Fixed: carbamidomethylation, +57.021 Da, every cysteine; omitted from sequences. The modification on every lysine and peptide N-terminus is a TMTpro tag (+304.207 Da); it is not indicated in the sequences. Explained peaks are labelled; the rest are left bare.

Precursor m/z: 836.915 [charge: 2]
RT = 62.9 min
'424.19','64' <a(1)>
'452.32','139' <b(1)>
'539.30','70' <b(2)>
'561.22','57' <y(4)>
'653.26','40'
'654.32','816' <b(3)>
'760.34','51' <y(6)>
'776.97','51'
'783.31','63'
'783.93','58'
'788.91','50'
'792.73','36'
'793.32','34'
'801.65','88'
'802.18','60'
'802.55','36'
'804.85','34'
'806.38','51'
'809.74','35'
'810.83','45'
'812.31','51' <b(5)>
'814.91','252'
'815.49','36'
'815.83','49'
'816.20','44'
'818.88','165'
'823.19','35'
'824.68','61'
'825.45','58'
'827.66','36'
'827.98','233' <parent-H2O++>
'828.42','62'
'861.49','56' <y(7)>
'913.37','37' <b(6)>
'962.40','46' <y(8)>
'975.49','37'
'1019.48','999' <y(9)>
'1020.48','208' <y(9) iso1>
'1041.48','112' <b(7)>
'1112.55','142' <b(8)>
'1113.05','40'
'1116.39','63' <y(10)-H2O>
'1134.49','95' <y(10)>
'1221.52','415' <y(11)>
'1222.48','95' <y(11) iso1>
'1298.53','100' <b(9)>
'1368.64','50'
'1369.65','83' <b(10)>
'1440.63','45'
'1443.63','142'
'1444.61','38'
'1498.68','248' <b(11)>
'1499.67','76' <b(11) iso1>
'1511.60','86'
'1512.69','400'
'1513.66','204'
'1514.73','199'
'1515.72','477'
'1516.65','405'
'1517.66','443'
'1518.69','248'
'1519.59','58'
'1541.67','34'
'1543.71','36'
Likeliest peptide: FSDGTTQAWAER (high, 99%)
Intensity explained: 49%
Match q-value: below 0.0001
Residues the ladder does not order: none

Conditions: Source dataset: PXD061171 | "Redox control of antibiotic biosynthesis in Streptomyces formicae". Sample origin: Streptomyces formicae. The sample: material: whole-cell biomass; medium: SFM agar; time: 5 days growth. The peptides come from proteins digested with trypsin. Which instrument and fragmentation? Orbitrap Eclipse and CID. The fragment scans are low resolution (about ±0.5 m/z).